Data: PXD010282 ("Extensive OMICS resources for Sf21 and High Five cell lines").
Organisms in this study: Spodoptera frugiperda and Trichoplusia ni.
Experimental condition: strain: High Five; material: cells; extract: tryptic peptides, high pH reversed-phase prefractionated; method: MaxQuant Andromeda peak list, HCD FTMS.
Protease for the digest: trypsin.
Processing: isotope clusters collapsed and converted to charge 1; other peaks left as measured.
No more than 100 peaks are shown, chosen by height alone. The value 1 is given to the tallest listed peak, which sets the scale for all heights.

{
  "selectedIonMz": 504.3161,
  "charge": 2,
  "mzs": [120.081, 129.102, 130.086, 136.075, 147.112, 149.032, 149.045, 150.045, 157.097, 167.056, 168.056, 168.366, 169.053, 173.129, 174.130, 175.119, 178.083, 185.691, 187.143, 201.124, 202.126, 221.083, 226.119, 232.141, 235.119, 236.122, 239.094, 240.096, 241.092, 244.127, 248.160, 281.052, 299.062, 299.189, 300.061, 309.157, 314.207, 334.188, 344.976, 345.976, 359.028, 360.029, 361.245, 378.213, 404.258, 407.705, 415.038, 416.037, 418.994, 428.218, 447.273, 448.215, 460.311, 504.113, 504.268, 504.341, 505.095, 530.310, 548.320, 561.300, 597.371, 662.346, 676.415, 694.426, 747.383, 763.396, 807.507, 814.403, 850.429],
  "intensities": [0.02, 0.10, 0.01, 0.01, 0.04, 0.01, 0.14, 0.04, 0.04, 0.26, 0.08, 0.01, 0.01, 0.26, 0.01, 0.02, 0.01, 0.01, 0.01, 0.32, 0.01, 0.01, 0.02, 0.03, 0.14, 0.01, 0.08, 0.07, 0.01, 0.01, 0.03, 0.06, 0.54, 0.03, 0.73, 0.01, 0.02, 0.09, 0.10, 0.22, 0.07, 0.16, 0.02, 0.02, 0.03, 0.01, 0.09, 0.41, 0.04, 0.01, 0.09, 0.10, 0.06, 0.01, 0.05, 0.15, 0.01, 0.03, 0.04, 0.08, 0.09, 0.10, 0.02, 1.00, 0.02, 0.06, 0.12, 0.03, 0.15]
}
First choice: SLIPHVLTK - 99%
PTMs: none
Formula: C47H82N12O12
Error: +0.1 ppm
Order taken from the database: S1-L2
Assigned peaks: 694.426: y6, 201.124: b2, 173.129: a2, 807.507: y7, 129.102: y1-H2O, 447.273: internal-IPHV, 334.188: internal-PHV, 597.371: y5, 460.311: y4, 548.320: b5, 147.112: y1, 530.310: b5-H2O, 404.258: y7 2+, 248.160: y2, 299.189: y5 2+, 314.207: b3, 361.245: y3, 676.415: y6-H2O, 174.130: a2 13C, 202.126: b2 13C, 130.086: y1-NH3